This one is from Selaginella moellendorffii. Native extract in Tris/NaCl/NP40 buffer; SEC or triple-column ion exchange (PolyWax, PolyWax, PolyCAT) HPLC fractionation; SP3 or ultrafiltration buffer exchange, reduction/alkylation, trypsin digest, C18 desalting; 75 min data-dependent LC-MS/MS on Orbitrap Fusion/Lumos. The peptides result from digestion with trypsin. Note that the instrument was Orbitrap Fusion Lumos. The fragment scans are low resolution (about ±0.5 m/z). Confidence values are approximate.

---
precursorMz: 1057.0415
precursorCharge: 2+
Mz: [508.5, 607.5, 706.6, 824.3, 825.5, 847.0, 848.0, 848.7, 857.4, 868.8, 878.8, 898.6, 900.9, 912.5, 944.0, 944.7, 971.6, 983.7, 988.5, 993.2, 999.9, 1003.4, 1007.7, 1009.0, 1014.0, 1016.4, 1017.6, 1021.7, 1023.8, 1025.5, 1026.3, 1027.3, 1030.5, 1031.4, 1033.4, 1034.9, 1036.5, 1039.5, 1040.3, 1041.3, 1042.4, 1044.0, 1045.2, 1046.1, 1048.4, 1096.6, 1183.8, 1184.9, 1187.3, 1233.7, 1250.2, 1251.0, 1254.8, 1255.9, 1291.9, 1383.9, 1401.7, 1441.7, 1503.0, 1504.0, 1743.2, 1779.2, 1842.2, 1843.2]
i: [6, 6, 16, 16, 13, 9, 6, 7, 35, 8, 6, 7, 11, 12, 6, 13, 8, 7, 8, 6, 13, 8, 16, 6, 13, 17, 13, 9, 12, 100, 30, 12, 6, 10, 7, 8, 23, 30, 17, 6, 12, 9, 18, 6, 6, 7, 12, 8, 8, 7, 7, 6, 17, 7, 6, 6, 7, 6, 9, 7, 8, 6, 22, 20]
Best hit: LLSSPLTM(ox)ASW(diox)GDVVHVPR
Conf.: 90%
Not ruled out: none in contention
Modifications: oxidation on M8 and dioxidation on W11
Molecular formula: C93H149N25O29S
Mass error: +0.5 ppm
Intensity explained: 22%
Backbone bonds with an ion: 12 of 18
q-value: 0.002
Observed mass: 2112.068 Da
Peak annotations: 508.5 is y4 | 607.5 is y5 | 706.6 is y6 | 857.4 is y15(2+) | 878.8 is y8 | 900.9 is y16(2+) | 944.0 is y17(2+) | 1048.4 is prec-18(2+) | 1096.6 is y9 | 1183.8 is y10 | 1184.9 is y10 M+1 | 1254.8 is y11 | 1255.9 is y11 M+1 | 1383.9 is y12-18 | 1401.7 is y12 | 1503.0 is y13 | 1504.0 is y13 M+1